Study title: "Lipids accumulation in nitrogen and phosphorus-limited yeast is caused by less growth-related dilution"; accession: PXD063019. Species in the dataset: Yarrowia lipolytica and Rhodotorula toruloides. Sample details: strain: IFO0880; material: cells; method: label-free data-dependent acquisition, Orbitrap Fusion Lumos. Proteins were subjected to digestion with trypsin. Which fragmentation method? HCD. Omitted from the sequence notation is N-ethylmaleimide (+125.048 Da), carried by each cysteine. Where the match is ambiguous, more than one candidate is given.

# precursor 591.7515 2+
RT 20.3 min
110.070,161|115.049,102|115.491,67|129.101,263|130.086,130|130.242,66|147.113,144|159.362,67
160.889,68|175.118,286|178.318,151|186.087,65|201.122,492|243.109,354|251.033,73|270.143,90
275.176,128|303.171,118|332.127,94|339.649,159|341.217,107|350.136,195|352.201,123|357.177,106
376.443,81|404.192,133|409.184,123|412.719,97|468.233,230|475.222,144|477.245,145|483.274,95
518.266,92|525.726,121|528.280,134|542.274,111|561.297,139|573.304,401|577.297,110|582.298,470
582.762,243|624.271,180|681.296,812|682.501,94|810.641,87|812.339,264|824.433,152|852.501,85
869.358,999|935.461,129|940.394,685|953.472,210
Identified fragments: y1 +R (175.118), y4 +GGD (404.192), y6 +GY (624.271), y7 +G (681.296), y8 +M (812.339), y9 +G (869.358), y10 +A (940.394), b2 +GG (115.049), b3 +Q (243.109), y11-H2O++ (525.726)
Possible identities:
1. GGQAGMGGYGGDR (very strong)
Molecular formula: C46H71N17O18S | Monoisotopic mass: 1181.4884 Da | Matched intensity: 39% | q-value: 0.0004